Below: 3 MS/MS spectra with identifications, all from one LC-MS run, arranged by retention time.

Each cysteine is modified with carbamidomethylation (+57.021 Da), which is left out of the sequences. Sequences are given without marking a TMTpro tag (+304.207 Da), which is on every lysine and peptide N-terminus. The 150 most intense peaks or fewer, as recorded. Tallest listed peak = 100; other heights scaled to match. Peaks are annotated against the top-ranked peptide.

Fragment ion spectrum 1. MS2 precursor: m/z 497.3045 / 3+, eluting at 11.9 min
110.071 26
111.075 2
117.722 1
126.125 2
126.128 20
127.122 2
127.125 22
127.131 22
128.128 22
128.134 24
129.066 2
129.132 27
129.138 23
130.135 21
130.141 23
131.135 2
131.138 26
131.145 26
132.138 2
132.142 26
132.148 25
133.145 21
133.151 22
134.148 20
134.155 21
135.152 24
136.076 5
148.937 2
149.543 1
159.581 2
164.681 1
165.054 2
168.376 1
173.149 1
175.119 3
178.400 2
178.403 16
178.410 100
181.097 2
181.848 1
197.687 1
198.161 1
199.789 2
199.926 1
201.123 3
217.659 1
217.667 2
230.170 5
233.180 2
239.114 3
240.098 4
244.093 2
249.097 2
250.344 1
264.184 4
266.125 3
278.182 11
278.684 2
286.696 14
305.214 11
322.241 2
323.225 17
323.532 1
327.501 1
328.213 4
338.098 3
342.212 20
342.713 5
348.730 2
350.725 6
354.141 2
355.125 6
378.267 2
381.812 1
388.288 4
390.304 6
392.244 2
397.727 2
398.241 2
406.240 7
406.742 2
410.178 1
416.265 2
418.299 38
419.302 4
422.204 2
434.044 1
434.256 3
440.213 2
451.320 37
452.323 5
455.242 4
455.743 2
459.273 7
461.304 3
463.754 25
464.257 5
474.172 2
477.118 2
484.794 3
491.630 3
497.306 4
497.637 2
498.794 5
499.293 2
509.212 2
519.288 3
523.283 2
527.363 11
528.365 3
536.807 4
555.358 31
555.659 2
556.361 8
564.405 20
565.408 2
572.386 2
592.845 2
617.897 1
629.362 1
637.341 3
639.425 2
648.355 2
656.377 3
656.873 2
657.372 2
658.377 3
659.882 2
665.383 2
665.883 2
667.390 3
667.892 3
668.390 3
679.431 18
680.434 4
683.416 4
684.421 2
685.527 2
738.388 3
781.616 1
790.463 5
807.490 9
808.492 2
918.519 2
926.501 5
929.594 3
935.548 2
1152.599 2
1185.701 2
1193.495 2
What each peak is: b1 at 418.299, y1 at 451.320, b2 at 555.358, reporter ion at 129.132, reporter ion at 131.138, reporter ion at 131.145, reporter ion at 132.142, immonium H at 110.071, b5(2+) at 463.754, reporter ion at 132.148, reporter ion at 135.152, reporter ion at 128.134, reporter ion at 130.141, reporter ion at 129.138, reporter ion at 133.151, reporter ion at 128.128, reporter ion at 127.125, reporter ion at 127.131, reporter ion at 134.155, reporter ion at 130.135, reporter ion at 133.145, b3(2+) at 342.212, reporter ion at 126.128, y2 at 564.405, reporter ion at 134.148, y3 at 679.431, a2 at 527.363, whole tag at 305.214, b2(2+) at 278.182, y4 at 807.490, b2 M+1 at 556.361, b4(2+) at 406.240, y5-H2O(2+) at 459.273, a1 at 390.304, b3(2+) M+1 at 342.713, b5(2+) M+1 at 464.257, b5 at 926.501, y1 M+1 at 452.323, y4-NH3 at 790.463, b1 M+1 at 419.302, b5-NH3(2+) at 455.242, b3 at 683.416, y6(2+) at 536.807, parent(3+) at 497.306, y3 M+1 at 680.434, internal HQ at 266.125, parent-NH3(3+) at 491.630, a2 M+1 at 528.365, b4(2+) M+1 at 406.742, y5 at 935.548, y2 M+1 at 565.408, internal QD at 244.093, y4 M+1 at 808.492, b5-NH3(2+) M+1 at 455.743, b3 M+1 at 684.421, reporter ion at 132.138, internal HQQD at 509.212, b2(2+) M+1 at 278.684, y5-NH3 at 918.519, b4-NH3(2+) at 397.727, parent(3+) M+1 at 497.637, reporter ion at 127.122, immonium H M+1 at 111.075, reporter ion at 131.135, reporter ion at 126.125
ID: LHQQDIK, 0.99
Mods: only the fixed ones

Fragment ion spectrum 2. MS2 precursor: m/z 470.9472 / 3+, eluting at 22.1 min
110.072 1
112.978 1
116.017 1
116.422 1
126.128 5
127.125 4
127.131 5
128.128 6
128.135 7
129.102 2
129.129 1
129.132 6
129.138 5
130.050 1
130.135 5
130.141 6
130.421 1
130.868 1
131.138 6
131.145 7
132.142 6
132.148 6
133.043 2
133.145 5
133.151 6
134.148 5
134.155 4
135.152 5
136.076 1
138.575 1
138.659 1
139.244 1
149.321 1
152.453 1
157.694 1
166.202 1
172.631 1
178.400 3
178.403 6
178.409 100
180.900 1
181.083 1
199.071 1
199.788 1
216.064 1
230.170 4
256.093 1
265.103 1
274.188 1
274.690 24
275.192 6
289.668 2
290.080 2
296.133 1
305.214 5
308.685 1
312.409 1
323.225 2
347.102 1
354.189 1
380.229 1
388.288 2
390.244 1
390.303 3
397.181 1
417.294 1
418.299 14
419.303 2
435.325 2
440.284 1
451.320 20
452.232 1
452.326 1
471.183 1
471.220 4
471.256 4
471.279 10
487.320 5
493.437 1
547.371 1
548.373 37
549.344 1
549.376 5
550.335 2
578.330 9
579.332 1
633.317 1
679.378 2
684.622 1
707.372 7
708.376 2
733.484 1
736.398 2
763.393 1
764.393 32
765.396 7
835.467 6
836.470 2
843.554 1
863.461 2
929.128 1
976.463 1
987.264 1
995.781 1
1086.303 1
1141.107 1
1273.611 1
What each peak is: y2 at 548.373, b4 at 764.393, y2(2+) at 274.690, y1 at 451.320, b1 at 418.299, b2 at 578.330, b3 at 707.372, b4 M+1 at 765.396, reporter ion at 128.135, reporter ion at 131.145, reporter ion at 128.128, y2(2+) M+1 at 275.192, reporter ion at 129.132, reporter ion at 130.141, reporter ion at 133.151, reporter ion at 132.142, reporter ion at 131.138, reporter ion at 132.148, a5 at 835.467, reporter ion at 133.145, reporter ion at 127.131, whole tag at 305.214, reporter ion at 135.152, reporter ion at 130.135, y2 M+1 at 549.376, reporter ion at 134.148, reporter ion at 126.128, reporter ion at 129.138, reporter ion at 127.125, reporter ion at 134.155, a1 at 390.303, b5 at 863.461, b1 M+1 at 419.303, internal CE at 290.080, immonium C(cam) at 133.043, a5 M+1 at 836.470, b3 M+1 at 708.376, a4 at 736.398, a3 at 679.378, a2 at 550.335, b2 M+1 at 579.332, internal CEG at 347.102, y1 M+1 at 452.326, reporter ion at 129.129
ID: LCEGVPK, 0.99
Mods: only the fixed ones

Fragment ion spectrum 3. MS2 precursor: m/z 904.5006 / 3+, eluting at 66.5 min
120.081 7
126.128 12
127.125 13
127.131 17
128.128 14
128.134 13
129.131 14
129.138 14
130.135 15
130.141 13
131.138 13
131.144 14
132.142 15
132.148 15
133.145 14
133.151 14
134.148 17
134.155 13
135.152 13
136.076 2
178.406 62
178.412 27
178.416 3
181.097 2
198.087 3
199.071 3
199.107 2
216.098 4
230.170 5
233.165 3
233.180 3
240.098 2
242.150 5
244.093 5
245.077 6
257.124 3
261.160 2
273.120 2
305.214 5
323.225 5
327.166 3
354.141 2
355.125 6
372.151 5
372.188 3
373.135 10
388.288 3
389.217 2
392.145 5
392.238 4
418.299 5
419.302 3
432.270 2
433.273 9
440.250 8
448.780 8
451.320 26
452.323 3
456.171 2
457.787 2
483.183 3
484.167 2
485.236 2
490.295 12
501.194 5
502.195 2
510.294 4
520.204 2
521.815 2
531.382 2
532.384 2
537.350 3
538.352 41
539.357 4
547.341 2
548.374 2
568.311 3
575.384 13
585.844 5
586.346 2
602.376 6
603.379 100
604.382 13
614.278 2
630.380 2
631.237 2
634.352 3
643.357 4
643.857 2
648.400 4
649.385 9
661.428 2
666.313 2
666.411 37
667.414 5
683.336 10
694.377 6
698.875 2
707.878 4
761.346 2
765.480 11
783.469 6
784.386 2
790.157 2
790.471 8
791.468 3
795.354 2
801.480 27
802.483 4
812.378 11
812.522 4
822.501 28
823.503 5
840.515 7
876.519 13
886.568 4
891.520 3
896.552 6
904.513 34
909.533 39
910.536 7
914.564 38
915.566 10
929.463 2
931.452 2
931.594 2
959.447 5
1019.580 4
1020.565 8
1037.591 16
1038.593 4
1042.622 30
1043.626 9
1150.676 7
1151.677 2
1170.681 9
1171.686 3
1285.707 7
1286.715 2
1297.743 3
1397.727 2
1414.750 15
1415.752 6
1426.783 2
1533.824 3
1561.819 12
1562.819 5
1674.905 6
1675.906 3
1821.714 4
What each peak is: b3 at 603.379, y2 at 538.352, y6 at 909.533, b6 at 914.564, y3 at 666.411, b7 at 1042.622, y5 at 822.501, b5 at 801.480, y1 at 451.320, reporter ion at 127.131, reporter ion at 134.148, y7 at 1037.591, reporter ion at 132.142, b10 at 1414.750, reporter ion at 132.148, reporter ion at 130.135, reporter ion at 129.131, reporter ion at 128.128, reporter ion at 133.145, reporter ion at 129.138, reporter ion at 133.151, reporter ion at 131.144, reporter ion at 134.155, a3 at 575.384, b3 M+1 at 604.382, reporter ion at 128.134, reporter ion at 135.152, reporter ion at 130.141, reporter ion at 127.125, reporter ion at 131.138, b11 at 1561.819, b2 at 490.295, reporter ion at 126.128, y4 at 765.480, internal PTLQQD at 683.336, b6 M+1 at 915.566, internal QDE at 373.135, b1 at 433.273, b8 at 1170.681, b7 M+1 at 1043.626, y7-NH3 at 1020.565, internal PTLQ at 440.250, b9 at 1285.707, y8 at 1150.676, immonium F at 120.081, y6 M+1 at 910.536, b5-H2O at 783.469, internal DE at 245.077, b6-H2O at 896.552, b10 M+1 at 1415.752, internal QDE-H2O at 355.125, b12 at 1674.905, whole tag at 305.214, y3 M+1 at 667.414, internal QD at 244.093, internal DEF at 392.145, internal QQD at 372.151, internal QQDE at 501.194, y5 M+1 at 823.503, internal LQ at 242.150, b11 M+1 at 1562.819, y3-H2O at 648.400, b5 M+1 at 802.483, internal QS at 216.098, a6 at 886.568, y7 M+1 at 1038.593, y2 M+1 at 539.357, y7-H2O at 1019.580, y7-H2O(2+) at 510.294, internal QQ at 257.124, internal QS-H2O at 198.087, a11 at 1533.824, y9 at 1297.743, b12 M+1 at 1675.906, b8 M+1 at 1171.686, internal PTLQQ at 568.311, y6-H2O at 891.520, internal QSGV at 372.188, y1 M+1 at 452.323, internal FL-CO at 233.165, internal QDEF at 520.204, y8 M+1 at 1151.677, b9 M+1 at 1286.715, internal LQQD at 485.236, y10 at 1426.783, internal QQDE M+1 at 502.195, internal PT-H2O at 181.097, internal FLQ at 389.217, internal FL at 261.160, internal QSG at 273.120, b10-NH3 at 1397.727, internal PT at 199.107
ID: QGLPTLQQDEFLQSGVQSK, 0.99
Mods: only the fixed ones

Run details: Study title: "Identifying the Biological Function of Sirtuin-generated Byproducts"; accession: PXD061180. Source organism: Homo sapiens. HCT116 NP-40 lysates treated 30 min with 1 mM metabolite or water, heated 48-58 °C, soluble fraction pooled, SP3 trypsin/LysC digestion, TMTpro labelling, basic RP fractionation (12 fractions), nanoLC-MS/MS on Orbitrap Fusion Lumos, HCD MS2. Experimental condition: strain: HCT116; material: cell lysate; extract: soluble fraction after 48-58 °C heat gradient; multiplexed treatments: water control, O-acetyl-ADP-ribose, ADP-ribose, nicotinamide, NAD, AMP (1 mM each). The proteins underwent trypsin digestion. The instrument in this experiment was Orbitrap Fusion Lumos; ions were fragmented by HCD.